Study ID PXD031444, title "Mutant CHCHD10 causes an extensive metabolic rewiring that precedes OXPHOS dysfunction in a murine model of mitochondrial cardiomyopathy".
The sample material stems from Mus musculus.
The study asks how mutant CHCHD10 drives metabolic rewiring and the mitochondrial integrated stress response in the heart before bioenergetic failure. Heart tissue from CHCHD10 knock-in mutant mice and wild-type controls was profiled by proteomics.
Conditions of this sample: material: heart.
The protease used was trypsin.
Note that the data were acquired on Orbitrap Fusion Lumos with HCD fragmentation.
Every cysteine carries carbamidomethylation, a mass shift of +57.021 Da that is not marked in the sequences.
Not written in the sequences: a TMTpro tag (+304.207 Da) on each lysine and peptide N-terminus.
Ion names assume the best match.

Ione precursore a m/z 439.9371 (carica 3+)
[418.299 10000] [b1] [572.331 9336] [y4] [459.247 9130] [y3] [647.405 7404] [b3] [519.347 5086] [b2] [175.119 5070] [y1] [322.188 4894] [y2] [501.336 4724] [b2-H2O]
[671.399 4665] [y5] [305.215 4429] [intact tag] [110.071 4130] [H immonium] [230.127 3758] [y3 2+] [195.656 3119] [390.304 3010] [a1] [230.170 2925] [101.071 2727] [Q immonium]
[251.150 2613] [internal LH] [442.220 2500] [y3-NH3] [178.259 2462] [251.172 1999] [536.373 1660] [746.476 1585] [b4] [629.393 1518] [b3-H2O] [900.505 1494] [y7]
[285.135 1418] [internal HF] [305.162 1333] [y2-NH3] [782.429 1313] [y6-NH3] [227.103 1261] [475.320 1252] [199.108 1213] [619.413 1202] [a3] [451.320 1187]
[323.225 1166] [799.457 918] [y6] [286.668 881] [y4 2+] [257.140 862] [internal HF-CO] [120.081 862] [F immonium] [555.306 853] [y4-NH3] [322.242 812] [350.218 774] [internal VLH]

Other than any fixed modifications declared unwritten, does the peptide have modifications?
No, nothing to report.

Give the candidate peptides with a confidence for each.
ITQVLHFR
Posterior probability: 99%

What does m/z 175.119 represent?
The ion y1 accounts for m/z 175.119: the last residue (R), charge 1+.

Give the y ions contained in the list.
y1, y2, y3, y4, y5, y6 and y7.